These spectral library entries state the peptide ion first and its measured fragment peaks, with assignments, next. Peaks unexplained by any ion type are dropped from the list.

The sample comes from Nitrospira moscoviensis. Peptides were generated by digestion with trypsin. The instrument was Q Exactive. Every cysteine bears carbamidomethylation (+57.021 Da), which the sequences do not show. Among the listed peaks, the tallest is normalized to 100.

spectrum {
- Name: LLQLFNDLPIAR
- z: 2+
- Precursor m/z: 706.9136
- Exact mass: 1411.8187
101.071/59 immonium Q
120.080/100 immonium F
175.119/48 y1
199.179/61 a2
227.174/41 b2
282.182/11 internal-PIA
355.232/29 b3
456.289/39 y4
569.372/50 y5
684.398/17 y6
798.431/28 y7
945.512/55 y8
1186.642/18 y10
}
Assignment confidence: high, 99%

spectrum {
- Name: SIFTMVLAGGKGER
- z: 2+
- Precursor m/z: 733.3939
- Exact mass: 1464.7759
120.080/76 immonium F
173.128/66 a2
175.118/28 y1
201.123/50 b2
213.159/30 internal-VL
231.114/21 internal-MV
332.164/17 internal-TMV
431.223/24 b4-18
603.312/45 y6
674.360/81 y7
787.439/100 y8
886.505/89 y9
1017.542/40 y10
1118.570/41 y11
}
Assignment confidence: high, 99%

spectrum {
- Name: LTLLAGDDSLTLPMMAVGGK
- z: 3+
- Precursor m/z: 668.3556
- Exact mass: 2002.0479
147.112/10 y1
187.143/30 a2
197.128/27 b2-18
215.138/20 b2
261.156/35 y3
310.210/37 b3-18
359.118/9 internal-AGDD
360.140/19 internal-PMM
360.222/26 y4
395.698/39 y8(2+)
399.259/12 internal-TLLA
431.175/39 internal-DDSL
431.261/19 y5
441.307/8 b4
530.246/10 internal-PMMAV
562.299/46 y6
693.343/16 y7
737.346/9 y15-18(2+)
790.391/100 y8
868.445/10 b9-18
886.448/9 b9
903.469/11 y9
1004.518/9 y10
}
Assignment confidence: high, 99%